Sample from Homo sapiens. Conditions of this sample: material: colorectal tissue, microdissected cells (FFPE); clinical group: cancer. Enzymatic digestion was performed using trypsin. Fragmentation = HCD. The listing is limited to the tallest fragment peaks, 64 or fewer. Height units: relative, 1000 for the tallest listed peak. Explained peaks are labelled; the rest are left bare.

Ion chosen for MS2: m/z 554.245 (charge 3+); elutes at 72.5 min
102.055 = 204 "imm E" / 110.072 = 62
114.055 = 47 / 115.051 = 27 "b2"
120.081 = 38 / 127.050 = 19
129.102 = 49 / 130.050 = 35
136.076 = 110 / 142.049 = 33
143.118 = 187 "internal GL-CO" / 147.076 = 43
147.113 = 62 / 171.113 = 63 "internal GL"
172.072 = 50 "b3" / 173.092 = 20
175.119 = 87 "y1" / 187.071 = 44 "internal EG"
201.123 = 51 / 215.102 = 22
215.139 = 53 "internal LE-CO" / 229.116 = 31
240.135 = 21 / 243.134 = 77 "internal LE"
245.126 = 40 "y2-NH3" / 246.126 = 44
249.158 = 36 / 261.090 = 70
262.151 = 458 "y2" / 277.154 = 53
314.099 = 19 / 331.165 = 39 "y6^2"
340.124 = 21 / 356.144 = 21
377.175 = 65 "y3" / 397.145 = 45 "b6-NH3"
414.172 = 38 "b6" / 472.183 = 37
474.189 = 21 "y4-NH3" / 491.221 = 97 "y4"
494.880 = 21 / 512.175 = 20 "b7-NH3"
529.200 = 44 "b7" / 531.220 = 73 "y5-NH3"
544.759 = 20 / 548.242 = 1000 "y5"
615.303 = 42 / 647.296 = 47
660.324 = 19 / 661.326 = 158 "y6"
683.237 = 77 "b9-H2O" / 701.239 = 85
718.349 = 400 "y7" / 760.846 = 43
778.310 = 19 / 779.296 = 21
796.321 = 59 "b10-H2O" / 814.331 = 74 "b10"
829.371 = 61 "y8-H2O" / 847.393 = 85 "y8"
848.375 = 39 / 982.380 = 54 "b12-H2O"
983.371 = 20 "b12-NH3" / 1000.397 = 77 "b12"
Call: GGGGGQDN[+0.9840]GLEGLGNDSR (confidence 99%)
Monoisotopic mass: 1659.7085 Da | Share of listed intensity explained: 74% | Bonds covered: 12 of 17 | Source protein: U1 small nuclear ribonucleoprotein 70 kDa (SNRNP70, P08621) | Taxon: Homo sapiens